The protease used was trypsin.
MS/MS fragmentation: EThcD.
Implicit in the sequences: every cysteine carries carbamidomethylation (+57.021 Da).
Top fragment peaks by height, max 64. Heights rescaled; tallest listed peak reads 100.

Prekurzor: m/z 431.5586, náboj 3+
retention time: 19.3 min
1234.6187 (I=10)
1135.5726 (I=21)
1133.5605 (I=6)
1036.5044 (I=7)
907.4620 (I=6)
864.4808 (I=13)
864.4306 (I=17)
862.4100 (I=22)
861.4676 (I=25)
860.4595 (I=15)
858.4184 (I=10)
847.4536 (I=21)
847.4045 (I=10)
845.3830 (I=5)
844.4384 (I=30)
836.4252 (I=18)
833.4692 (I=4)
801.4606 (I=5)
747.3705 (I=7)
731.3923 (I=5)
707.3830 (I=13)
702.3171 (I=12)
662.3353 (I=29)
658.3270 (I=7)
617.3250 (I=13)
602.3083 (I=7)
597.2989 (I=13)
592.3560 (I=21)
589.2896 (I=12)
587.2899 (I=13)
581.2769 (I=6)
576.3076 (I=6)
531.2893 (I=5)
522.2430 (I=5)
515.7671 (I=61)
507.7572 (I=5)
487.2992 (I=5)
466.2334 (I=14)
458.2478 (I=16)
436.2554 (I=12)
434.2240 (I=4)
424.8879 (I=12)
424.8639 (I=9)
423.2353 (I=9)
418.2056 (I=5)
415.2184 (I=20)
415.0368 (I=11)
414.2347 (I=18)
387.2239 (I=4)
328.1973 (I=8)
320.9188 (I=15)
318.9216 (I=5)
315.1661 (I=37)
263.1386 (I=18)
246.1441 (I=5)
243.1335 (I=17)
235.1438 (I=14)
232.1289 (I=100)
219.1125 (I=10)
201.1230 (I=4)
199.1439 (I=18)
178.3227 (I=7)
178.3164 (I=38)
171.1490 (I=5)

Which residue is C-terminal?
Arginine, written R.

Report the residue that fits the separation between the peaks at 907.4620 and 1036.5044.
Between the peaks lies a gap of 129.0424, matching glutamate (E), for which the residue mass is 129.0426.

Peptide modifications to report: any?
No reportable modification.

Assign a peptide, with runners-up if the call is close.
VYVGRDEAEVR
Estimated probability: 0.99

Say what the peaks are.
466.2334 (y8 2+), 515.7671 (y9 2+ +V), 597.2989 (y10 2+ +Y), 458.2478 (z4), 587.2899 (z5 +E), 702.3171 (z6 +D), 858.4184 (z7 +R), 507.7572 (z9 2+ +VG), 589.2896 (z10 2+ +Y), 263.1386 (b2 +VY), 436.2554 (c4), 592.3560 (c5 +R), 707.3830 (c6 +D), 836.4252 (c7 +E), 907.4620 (c8 +A), 1036.5044 (c9 +E), 1135.5726 (c10 +V), 235.1438 (a2)

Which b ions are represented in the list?
b2.

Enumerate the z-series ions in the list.
z4, z5, z6, z7, z9 and z10.

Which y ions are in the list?
y8, y9 and y10.